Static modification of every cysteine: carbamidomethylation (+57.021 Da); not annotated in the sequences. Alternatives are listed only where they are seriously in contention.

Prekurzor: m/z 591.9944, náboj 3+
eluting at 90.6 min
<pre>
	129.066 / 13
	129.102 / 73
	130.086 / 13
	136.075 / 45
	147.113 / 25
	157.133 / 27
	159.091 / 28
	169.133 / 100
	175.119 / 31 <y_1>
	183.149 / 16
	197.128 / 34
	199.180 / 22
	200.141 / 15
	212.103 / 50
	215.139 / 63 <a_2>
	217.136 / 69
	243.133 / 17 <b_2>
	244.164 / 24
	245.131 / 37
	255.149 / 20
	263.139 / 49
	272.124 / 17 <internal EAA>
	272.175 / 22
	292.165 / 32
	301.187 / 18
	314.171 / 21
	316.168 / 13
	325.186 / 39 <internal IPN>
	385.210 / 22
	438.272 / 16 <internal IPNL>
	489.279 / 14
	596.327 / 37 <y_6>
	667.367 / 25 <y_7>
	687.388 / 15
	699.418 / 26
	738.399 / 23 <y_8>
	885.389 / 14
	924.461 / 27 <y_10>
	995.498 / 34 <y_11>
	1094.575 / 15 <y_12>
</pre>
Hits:
#1 EIPNLLVAGEAAGGIHGR: 0.45
#2 ELPNLLVAGEAAGGIHGR: 0.45
These differ only by I and L, which have the same mass.

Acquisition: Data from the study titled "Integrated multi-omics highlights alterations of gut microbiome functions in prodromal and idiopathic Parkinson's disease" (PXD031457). Recorded for this sample: organism: human gut metagenome; material: feces. Protease for the digest: trypsin. Instrument = Q Exactive HF.